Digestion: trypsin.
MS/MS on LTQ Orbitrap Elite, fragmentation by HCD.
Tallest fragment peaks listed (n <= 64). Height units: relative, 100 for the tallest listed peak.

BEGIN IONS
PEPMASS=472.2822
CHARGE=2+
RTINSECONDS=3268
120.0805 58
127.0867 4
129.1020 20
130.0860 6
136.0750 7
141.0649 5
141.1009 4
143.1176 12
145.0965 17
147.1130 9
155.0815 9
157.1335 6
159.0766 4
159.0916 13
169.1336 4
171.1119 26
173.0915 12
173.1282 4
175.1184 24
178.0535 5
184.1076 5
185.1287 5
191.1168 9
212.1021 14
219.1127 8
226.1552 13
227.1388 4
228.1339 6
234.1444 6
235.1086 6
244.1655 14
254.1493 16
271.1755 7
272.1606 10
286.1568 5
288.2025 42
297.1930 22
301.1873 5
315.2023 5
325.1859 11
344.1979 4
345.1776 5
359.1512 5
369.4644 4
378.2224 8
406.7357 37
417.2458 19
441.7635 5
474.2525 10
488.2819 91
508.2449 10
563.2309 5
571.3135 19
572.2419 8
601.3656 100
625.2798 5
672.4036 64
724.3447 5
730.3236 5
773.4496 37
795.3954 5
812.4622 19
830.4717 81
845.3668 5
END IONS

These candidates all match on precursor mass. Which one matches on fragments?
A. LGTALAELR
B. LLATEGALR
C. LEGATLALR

A, LGTALAELR.

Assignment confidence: 99%
Matched peaks: 141.0649 internal GT-H2O; 143.1176 a2; 145.0965 internal TA-CO; 155.0815 internal TA-H2O; 157.1335 internal AL-CO; 159.0766 internal GT; 171.1119 b2; 173.0915 internal TA; 175.1184 y1; 185.1287 internal AL; 244.1655 a3; 254.1493 b3-H2O; 271.1755 y2-NH3; 272.1606 b3; 288.2025 y2; 301.1873 y5 2+; 325.1859 b4-H2O; 378.2224 y7-H2O 2+; 406.7357 y8-H2O 2+; 417.2458 y3; 488.2819 y4; 601.3656 y5; 672.4036 y6; 773.4496 y7; 812.4622 y8-H2O; 830.4717 y8